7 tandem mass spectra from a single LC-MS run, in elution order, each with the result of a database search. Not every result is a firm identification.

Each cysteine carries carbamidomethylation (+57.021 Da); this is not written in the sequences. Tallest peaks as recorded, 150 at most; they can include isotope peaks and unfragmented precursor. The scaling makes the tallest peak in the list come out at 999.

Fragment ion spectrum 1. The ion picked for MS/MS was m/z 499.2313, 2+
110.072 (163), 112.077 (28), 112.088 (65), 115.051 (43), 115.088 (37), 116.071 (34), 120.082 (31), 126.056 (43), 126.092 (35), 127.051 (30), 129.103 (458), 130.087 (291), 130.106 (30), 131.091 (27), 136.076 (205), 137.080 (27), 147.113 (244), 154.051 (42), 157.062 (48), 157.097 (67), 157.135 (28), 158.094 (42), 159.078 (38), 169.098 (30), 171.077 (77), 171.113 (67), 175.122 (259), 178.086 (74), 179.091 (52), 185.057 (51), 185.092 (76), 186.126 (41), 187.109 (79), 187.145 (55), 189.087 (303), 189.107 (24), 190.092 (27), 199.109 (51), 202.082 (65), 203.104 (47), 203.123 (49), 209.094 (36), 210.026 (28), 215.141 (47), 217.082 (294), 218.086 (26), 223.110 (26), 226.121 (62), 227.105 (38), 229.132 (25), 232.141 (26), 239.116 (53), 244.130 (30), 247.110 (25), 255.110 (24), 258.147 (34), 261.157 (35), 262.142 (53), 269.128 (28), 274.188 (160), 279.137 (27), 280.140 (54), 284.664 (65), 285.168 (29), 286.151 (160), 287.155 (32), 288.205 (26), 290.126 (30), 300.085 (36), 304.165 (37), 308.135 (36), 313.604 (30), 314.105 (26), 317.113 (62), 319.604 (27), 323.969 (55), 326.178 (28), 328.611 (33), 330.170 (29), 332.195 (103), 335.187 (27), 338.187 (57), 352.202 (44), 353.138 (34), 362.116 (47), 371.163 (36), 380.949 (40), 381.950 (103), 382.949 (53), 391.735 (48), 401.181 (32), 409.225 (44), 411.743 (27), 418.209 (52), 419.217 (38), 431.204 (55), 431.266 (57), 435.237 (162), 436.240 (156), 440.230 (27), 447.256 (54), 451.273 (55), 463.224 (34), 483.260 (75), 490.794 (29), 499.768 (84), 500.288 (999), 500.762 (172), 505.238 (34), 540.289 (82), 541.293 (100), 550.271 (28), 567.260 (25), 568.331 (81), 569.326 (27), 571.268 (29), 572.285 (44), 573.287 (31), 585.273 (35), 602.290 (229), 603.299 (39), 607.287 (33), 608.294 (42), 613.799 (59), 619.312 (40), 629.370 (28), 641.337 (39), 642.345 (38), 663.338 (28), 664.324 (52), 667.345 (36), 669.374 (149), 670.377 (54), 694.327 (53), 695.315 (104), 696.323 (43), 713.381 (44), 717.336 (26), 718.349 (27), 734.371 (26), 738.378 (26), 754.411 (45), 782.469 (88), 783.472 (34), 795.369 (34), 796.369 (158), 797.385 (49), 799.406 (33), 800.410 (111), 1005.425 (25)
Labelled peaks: y1+ = 175.122; y2+ = 338.187; y3+ = 435.237; y4+ = 550.271; y5+ = 607.287; y6+ = 694.327; y7+ = 795.369; b2+ = 203.104; y1-NH3+ = 158.094; y3-NH3+ = 418.209; b2-H2O+ = 185.092; R-NH3 immonium = 112.088; Y immonium = 136.076; Y immonium isotope = 137.080
Best match: TTTSGDPYR
Confidence in the match: leaning, 75%
Other possibilities: none of these [doubtful, 25%]

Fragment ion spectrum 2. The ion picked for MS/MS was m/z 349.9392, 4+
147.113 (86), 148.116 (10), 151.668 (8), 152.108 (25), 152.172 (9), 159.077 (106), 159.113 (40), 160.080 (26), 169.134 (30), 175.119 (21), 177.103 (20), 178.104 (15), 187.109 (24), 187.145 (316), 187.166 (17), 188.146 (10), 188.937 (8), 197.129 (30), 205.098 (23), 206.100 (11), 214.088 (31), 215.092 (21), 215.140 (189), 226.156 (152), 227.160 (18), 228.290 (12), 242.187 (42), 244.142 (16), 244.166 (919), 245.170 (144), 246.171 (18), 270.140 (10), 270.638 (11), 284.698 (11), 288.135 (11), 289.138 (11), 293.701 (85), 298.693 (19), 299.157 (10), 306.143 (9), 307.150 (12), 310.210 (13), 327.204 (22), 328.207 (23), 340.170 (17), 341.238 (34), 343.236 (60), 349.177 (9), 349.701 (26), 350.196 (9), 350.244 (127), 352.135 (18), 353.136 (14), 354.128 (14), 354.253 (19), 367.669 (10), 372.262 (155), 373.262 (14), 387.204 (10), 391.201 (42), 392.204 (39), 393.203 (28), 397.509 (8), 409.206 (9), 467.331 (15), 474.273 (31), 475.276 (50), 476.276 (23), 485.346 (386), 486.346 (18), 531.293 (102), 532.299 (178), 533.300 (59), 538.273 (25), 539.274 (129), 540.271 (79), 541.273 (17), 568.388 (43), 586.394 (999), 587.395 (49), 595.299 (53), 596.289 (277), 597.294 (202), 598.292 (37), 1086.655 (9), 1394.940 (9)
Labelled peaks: nothing assigned
Best match: unidentified

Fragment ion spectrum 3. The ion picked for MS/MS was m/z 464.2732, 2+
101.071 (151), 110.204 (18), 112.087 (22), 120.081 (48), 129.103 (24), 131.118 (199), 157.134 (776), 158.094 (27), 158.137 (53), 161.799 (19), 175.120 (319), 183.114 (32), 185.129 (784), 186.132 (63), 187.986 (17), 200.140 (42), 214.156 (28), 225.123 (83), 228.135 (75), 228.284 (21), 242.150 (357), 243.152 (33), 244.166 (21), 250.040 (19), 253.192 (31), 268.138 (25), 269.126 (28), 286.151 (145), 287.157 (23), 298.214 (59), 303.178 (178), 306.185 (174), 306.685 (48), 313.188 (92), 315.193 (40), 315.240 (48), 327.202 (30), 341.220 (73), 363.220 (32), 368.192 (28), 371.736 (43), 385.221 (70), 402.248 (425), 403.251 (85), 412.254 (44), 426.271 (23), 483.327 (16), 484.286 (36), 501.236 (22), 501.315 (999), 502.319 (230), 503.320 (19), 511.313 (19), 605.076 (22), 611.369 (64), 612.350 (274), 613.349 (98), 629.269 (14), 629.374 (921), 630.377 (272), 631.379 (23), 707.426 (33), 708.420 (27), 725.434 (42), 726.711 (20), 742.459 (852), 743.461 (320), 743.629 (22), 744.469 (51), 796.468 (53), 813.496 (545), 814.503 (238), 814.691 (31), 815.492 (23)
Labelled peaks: nothing assigned
Best match: unassigned
Some peaks fit a peptide that may have been co-isolated: LALQVVQR, 2+, precursor 463.79. Ions: y1+ = 175.120; b2+ = 185.129; b3+ = 298.214; y2+ = 303.178; y3+ = 402.248; b4+ = 426.271; y4+ = 501.315; y5+ = 629.374; y6+ = 742.459; y7+ = 813.496

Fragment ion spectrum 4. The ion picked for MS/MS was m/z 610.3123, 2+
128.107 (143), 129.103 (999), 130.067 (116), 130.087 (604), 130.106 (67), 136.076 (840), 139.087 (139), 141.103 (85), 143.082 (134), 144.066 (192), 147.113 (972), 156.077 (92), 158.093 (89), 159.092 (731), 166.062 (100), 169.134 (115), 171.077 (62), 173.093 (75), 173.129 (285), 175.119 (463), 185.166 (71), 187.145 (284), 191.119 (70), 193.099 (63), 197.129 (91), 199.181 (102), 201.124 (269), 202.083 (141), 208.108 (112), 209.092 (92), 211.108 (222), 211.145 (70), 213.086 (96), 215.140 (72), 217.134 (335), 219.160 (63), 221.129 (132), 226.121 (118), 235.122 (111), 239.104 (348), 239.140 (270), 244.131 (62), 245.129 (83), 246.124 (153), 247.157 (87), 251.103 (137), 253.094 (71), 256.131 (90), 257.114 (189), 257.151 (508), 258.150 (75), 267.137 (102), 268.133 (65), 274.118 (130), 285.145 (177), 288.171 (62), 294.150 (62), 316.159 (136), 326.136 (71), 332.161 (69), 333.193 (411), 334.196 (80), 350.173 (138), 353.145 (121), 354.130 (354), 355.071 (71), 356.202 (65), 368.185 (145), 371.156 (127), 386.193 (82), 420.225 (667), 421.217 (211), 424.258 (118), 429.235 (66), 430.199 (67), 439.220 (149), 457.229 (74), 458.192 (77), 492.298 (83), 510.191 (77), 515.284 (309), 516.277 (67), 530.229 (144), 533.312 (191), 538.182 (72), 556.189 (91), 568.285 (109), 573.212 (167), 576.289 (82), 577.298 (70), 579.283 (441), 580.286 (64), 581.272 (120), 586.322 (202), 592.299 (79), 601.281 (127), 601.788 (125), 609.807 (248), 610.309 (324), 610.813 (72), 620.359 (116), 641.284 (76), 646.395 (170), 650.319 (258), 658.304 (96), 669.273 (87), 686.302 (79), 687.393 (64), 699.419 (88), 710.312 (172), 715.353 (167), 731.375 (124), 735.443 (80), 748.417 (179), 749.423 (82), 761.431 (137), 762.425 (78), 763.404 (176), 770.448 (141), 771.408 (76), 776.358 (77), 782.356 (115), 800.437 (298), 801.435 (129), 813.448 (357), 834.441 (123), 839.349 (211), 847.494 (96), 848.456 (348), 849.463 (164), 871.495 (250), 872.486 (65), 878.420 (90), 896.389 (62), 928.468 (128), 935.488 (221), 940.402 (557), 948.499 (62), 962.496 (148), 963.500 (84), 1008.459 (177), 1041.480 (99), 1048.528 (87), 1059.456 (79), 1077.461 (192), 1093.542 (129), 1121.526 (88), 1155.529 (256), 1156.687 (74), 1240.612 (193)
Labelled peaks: nothing assigned
Best match: not identified

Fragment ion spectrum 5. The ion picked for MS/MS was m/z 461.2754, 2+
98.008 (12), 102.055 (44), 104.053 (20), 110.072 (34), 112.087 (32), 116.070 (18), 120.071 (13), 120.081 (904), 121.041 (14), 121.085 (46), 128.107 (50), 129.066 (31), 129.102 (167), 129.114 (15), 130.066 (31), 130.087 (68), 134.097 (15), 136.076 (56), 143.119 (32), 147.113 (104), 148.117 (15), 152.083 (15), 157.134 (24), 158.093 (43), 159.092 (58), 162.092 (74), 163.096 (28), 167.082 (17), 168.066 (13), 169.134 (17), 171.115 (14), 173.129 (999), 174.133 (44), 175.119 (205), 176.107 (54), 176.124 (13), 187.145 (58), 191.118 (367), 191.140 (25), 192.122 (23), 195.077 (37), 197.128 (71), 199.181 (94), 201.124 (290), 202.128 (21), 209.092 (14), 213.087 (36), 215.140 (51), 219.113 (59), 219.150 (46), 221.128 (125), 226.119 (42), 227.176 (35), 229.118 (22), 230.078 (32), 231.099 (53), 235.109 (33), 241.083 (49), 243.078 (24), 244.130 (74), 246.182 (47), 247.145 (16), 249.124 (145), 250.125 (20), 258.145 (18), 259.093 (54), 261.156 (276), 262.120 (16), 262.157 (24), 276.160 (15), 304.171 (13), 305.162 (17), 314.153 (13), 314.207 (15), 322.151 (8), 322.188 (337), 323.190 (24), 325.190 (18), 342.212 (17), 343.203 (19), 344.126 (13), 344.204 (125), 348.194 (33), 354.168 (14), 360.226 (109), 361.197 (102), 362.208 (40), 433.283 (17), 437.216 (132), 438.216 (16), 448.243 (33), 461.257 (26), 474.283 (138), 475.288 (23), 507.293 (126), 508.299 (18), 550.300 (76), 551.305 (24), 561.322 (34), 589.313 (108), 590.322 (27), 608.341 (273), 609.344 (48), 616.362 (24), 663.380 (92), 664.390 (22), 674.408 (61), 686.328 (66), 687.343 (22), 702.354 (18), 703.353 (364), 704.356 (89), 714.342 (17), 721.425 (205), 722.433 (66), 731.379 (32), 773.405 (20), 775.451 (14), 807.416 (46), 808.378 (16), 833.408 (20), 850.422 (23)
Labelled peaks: y1+ = 147.113; y2+ = 261.156; y3+ = 360.226; y4+ = 507.293; y5+ = 608.341; y6+ = 721.425; b2+ = 201.124; b3+ = 314.207; y1-H2O+ = 129.102; y1-NH3+ = 130.087; y2-NH3+ = 244.130; y3-H2O+ = 342.212; a2+ = 173.129; internal IT-CO = 187.145; internal IT-H2O = 197.128; internal LI-CO = 199.181; internal IT = 215.140; internal FV-CO = 219.150; internal TF-CO = 221.128; internal LI = 227.176; internal FV = 247.145; internal TF = 249.124; internal TFV = 348.194; internal ITF = 362.208; F immonium = 120.081; F immonium isotope = 121.085; y1+ isotope = 148.117; a2+ isotope = 174.133; b2+ isotope = 202.128; internal TF isotope = 250.125; y2+ isotope = 262.157; y4+ isotope = 508.299; y5+ isotope = 609.344; y6+ isotope = 722.433
Best match: SLITFVNK
Confidence in the match: fairly confident, 90%
Calculated monoisotopic mass: 920.5331 Da | Mass error: +3.4 ppm | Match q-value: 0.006 | From protein: Calponin-homology (CH) domain-containing protein (101739139, A0A8R2QWN0)

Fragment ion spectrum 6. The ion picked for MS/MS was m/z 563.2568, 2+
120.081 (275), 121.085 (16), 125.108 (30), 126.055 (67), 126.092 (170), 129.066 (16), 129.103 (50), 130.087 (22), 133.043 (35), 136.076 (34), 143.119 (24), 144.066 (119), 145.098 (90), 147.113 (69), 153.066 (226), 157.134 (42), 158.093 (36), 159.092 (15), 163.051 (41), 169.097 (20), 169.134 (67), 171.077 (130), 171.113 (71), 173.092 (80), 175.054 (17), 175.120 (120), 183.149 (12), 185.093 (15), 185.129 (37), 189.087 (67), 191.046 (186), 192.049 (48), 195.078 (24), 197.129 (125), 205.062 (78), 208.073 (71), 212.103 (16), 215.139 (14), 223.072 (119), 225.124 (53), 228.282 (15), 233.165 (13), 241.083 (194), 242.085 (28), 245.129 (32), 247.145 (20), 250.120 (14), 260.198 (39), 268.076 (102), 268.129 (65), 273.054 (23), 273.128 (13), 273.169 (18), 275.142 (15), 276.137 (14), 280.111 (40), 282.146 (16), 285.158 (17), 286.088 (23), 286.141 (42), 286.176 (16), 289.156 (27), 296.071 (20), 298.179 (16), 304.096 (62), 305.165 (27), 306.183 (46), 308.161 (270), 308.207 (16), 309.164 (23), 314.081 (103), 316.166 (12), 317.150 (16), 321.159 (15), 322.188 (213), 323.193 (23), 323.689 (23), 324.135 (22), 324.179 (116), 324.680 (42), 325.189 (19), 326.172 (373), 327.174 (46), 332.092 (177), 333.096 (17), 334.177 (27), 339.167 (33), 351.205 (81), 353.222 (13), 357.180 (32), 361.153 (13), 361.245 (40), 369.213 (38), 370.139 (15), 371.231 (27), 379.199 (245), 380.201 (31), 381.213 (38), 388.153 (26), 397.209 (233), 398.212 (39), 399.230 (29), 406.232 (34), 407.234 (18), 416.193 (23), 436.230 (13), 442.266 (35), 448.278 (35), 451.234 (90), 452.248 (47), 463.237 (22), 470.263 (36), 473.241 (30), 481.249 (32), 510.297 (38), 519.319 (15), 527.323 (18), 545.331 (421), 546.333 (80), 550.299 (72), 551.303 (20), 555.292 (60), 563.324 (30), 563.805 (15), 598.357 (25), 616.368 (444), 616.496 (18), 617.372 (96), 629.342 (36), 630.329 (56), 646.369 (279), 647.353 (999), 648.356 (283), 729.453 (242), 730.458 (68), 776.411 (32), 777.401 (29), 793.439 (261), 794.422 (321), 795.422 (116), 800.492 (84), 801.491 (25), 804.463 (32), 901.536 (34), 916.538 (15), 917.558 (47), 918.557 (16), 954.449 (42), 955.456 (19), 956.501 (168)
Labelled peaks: nothing assigned
Best match: no confident match

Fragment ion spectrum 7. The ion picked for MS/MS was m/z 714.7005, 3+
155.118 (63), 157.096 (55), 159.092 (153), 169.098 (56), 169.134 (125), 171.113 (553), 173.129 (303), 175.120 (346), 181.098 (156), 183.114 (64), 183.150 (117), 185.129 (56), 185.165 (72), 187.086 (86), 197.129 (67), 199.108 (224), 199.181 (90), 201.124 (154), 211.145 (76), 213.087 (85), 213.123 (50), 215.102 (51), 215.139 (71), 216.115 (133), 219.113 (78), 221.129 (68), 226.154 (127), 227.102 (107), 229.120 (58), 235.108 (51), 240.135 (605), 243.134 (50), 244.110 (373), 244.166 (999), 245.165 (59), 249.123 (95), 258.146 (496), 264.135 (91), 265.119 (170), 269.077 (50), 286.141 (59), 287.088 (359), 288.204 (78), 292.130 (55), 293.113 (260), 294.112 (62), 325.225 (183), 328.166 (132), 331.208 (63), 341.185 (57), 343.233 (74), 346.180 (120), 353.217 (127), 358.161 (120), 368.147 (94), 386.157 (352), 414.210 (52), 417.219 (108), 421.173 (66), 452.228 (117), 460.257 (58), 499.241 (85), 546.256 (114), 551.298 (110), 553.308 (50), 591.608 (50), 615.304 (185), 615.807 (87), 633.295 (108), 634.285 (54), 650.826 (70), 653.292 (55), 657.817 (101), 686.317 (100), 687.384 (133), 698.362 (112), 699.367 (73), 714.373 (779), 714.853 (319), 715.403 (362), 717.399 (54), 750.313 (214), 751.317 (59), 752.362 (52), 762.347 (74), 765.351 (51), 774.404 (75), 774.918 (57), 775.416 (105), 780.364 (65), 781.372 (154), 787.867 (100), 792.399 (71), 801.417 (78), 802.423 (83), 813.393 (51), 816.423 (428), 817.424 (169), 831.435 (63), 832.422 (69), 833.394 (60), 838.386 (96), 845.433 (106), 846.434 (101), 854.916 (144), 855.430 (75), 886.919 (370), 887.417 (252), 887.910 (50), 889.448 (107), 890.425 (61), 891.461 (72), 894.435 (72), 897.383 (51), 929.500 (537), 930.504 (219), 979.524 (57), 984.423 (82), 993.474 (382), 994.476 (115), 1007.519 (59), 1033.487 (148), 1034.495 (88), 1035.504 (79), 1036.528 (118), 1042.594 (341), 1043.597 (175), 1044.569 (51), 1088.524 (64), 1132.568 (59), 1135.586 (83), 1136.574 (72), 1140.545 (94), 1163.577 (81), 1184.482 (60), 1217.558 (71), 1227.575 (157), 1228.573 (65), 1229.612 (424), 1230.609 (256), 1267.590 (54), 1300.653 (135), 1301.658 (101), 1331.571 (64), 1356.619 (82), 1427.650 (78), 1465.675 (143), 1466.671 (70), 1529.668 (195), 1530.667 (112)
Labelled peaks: y1+ = 175.120; y5+ = 774.404; y6+ = 889.448; y8+ = 1033.487; y9+ = 1132.568; y10+ = 1229.612; y10++ = 615.304; y11+ = 1300.653; y11++ = 650.826; b2+ = 244.110; b4+ = 414.210; a2+ = 216.115; W immonium = 159.092; y10++ isotope = 615.807; y8+ isotope = 1034.495; y8+ 2nd isotope = 1035.504; y10+ isotope = 1230.609; y11+ isotope = 1301.658
Best match: GWIGVETVAPVGSDLYWHR
Confidence in the match: fairly confident, 85%
Other possibilities: none of these [doubtful, 15%]
Calculated monoisotopic mass: 2141.0694 Da | Mass error: +4.8 ppm | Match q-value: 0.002 | From protein: Gamma-glutamyl transpeptidase (100862776, A0A8R2GBJ5)

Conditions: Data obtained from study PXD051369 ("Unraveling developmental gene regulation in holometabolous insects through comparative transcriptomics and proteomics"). This one is from Bombyx mori. Sample conditions: material: whole animal; time: pupa, day 3 post-pupation; stage: pupa. The protein sample was treated with trypsin for digestion. Setup: Orbitrap Exploris 480, HCD.